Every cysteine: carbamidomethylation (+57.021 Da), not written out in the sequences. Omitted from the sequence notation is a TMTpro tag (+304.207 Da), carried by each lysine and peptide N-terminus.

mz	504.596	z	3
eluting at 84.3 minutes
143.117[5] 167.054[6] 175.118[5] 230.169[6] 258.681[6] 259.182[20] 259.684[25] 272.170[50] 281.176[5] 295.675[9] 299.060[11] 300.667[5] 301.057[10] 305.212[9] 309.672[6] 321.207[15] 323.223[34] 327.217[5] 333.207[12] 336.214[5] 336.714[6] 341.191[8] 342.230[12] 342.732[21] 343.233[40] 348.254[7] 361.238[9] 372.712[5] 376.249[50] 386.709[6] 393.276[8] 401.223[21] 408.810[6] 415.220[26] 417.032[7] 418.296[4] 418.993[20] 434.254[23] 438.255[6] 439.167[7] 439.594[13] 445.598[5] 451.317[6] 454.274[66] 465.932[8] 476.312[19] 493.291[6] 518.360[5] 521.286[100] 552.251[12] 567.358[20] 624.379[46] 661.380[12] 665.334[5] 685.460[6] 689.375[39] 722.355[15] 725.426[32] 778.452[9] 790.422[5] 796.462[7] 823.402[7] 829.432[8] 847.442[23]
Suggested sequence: ESPATGILS[+79.9663]PR
ID confidence: 0.99
Modified residues: phosphorylation on S9; Calculated mass: 1510.7717 Da; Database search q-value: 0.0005; Neutral mass: 1510.766 Da; Termini: one end was not made by the enzyme
Interpreted peaks: y1+ at 175.118, y2+ at 272.170, cleaved tag at 305.212, y3-H3PO4+ at 341.191, b1+ at 434.254, y3+ at 439.167, y4-H3PO4+ at 454.274, a2+ at 493.291, b2+ at 521.286, y4+ at 552.251, y5-H3PO4+ at 567.358, y6-H3PO4+ at 624.379, a4+ at 661.380, y5+ at 665.334, b4+ at 689.375, y6+ at 722.355, y7-H3PO4+ at 725.426, b5+ at 790.422, y8-H3PO4+ at 796.462, y7+ at 823.402, b6-H2O+ at 829.432, b6+ at 847.442

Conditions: Experimental condition: fraction: 6. The protein sample was treated with trypsin for digestion. Fragmentation mode: HCD.